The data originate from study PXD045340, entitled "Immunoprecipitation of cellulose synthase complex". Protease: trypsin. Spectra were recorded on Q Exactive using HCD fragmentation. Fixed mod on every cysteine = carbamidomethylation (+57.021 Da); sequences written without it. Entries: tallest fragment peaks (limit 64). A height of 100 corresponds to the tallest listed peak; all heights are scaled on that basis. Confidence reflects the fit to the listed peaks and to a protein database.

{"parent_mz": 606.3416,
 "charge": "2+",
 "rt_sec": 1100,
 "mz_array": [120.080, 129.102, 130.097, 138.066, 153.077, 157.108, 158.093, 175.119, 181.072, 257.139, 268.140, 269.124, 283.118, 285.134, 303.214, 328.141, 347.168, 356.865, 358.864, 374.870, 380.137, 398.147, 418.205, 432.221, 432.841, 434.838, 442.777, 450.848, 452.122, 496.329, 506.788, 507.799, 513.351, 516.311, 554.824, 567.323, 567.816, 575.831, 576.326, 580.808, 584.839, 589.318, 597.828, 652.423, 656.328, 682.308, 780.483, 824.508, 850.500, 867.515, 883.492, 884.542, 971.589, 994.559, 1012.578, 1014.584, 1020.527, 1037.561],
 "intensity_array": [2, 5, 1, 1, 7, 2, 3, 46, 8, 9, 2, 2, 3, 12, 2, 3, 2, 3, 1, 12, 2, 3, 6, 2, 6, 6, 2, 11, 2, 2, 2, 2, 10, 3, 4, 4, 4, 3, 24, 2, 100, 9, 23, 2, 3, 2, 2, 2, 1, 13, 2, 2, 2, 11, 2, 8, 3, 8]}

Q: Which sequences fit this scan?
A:
1. [Carbamyl]-HFSQRPIKR - probable

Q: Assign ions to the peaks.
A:
y1 175.119
y2 303.214
y4 513.351
y7 884.542
y7++ 442.777
y8++ 516.311
b1 181.072
b2 328.141
b8 1037.561
y1-H2O 157.108
y1-NH3 158.093
y4-NH3 496.329
y5-NH3 652.423
y6-NH3 780.483
y7-NH3 867.515
y8-NH3 1014.584
y8-NH3++ 507.799
b5-NH3 682.308
a1 153.077
precursor-NH3++ 597.828
imm(F) 120.080

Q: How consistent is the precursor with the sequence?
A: The m/z should be 606.3414 in theory, so the error is +0.3 ppm.

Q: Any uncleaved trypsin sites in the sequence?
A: missed=1; after K8.

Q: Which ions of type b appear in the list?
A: b1, b2 and b8.